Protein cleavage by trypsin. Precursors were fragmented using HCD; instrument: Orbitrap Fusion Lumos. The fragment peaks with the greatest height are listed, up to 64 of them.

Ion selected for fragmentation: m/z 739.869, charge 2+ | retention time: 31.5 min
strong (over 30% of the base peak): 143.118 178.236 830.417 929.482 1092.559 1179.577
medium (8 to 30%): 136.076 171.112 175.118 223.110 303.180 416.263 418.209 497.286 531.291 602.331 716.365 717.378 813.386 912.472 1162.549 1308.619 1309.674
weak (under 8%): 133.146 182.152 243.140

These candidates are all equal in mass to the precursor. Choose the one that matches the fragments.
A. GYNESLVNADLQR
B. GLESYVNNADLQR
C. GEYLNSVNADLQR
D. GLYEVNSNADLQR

The peptide is GLESYVNNADLQR (B).

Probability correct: 99%
Fragment assignments: imm(Y) (136.076); a2 (143.118); b2 (171.112); y1 (175.118); y2 (303.180); y3 (416.263); y4 (531.291); y5 (602.331); y6 (716.365); y7-17 (813.386); y7 (830.417); y8 (929.482); y9 (1092.559); y10-17 (1162.549); y10 (1179.577); y11 (1308.619)